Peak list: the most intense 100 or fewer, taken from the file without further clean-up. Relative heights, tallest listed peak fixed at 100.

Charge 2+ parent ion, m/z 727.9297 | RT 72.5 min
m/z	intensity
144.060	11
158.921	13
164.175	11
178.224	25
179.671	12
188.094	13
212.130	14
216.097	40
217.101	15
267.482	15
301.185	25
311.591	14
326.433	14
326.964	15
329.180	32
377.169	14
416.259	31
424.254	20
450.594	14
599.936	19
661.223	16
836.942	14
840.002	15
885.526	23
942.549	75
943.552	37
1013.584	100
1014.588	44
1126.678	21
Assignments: 416.259 = y4 | 885.526 = y8 | 942.549 = y9 | 1013.584 = y10 | 216.097 = b3 | 329.180 = b4 | 424.254 = b5-H2O | 301.185 = a4 | 217.101 = b3 isotope | 943.552 = y9 isotope | 1014.588 = y10 isotope
Proposed peptide: SAGLLAGGWLLGALR
Confidence in the match: fairly confident
Next best: none
Precursor mass error: +3.0 ppm; Cleavages seen: 6 of 14; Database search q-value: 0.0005; Protein: Zn-dependent hydrolase of the beta-lactamase fold-like protein (MSMEI_5488, I7FSV3); Precursor neutral mass: 1453.845 Da; Residues the ladder does not order: S1-G3, G8-L11, G12-R15

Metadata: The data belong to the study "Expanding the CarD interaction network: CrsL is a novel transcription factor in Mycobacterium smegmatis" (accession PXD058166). The origin of the sample is Mycolicibacterium smegmatis. The sample: material: cells; genotype: CarD-FLAG; treatment: anhydrotetracycline induction; dose: 1 ng/mL anhydrotetracycline; time: stationary phase (24 h); medium: Middlebrook 7H9 with 0.2% glycerol and 0.05% Tween 80; extract: anti-FLAG immunoprecipitation eluate. Digest: trypsin. Spectra were recorded on Orbitrap Fusion Lumos using HCD fragmentation.